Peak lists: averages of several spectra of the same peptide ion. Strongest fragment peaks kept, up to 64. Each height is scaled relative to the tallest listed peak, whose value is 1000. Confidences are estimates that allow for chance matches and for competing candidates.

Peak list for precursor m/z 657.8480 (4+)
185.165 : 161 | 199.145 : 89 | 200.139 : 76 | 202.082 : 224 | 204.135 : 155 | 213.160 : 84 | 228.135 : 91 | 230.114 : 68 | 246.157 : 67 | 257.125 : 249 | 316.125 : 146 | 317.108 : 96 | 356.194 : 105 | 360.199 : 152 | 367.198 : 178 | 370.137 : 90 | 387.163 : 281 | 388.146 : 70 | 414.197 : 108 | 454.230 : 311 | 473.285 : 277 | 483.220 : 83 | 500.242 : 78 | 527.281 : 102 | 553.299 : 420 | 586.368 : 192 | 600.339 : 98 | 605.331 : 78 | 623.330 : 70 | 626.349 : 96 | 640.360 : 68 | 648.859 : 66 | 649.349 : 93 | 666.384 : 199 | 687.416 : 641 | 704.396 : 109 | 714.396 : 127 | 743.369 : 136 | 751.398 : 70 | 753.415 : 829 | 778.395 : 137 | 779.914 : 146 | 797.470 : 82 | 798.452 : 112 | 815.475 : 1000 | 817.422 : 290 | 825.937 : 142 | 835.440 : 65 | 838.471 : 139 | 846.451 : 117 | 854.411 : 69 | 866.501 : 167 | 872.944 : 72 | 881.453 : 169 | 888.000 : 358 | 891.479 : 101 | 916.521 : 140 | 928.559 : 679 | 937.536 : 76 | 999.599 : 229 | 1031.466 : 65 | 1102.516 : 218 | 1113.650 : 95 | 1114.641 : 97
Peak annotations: y2 = 204.135, b3 = 257.125, b4 = 356.194, y3 = 367.198, y4 = 454.230, y5 = 553.299, y6 = 666.384, b15-17^2+ = 751.398, y7 = 753.415, b7 = 778.395, b16^2+ = 817.422, y8 = 866.501, b17-18^2+ = 872.944, b8 = 891.479
Proposed sequence: ANAVKMYLQGKGVSADQ[Deamidated]ISIVSYGK
Confidence: probable, 85%
Runners-up: ANAVKMYLQ[Deamidated]GKGVSADQISIVSYGK (outside chance, 10%)
Modified residues: deamidation on Q17
Calculated mass: 2627.3629 Da
Explained intensity: 29%
Protein match: Peptidoglycan-associated lipoprotein (pal, P0A912)
Protein positions: 126-150
Protein's organism: Escherichia coli
Residues whose order the peaks leave open: A1-A3, K5-Y7, Q9-D16, G24-K25

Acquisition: This one is from Escherichia coli. Dissociation method: HCD.